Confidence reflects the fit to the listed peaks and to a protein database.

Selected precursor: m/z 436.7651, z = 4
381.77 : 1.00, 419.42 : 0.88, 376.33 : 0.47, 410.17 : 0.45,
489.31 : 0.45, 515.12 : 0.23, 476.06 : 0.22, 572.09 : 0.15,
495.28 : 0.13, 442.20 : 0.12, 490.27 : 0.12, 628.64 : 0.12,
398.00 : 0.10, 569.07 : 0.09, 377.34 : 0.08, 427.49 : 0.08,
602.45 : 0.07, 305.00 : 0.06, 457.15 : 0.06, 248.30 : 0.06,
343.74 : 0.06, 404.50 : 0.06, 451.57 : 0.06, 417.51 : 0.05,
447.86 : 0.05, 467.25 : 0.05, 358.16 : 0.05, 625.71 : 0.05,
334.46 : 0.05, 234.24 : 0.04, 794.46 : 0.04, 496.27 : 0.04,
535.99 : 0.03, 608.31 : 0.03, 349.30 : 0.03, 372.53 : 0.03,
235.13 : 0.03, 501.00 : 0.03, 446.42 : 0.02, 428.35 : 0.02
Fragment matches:
376.33  y1
489.31  y2
602.45  y3
427.49  y5^2
476.06  y6^2
569.07  y7^2
358.16  b2
495.28  b3
608.31  b4
794.46  b5
398.00  b5^2
446.42  b6^2
515.12  b7^2
572.09  b8^2
381.77  b8^3
628.64  b9^2
419.42  b9^3
377.34  y1+i
490.27  y2+i
496.27  b3+i
Peptide candidates:
1. (tmt)-AGHLWPHNLIK(tmt), 0.99
PTMs: a TMT 6/10/11-plex tag on the N-terminus and a TMT 6/10/11-plex tag on K11
Mass error: -2.1 ppm
Intensity explained: 76%
Cleavages seen: 9 of 10
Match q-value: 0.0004
Observed mass: 1743.031 Da
Residues whose order the peaks leave open: A1-G2

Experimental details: Material from Paratrimastix pyriformis was analysed. Experimental condition: material: cells; tmt channels: differential centrifugation subcellular fractions (LOPIT). Cleavage enzyme: trypsin. Instrument and fragmentation method: Orbitrap Fusion, CID. Fragment tolerance: 0.5 m/z.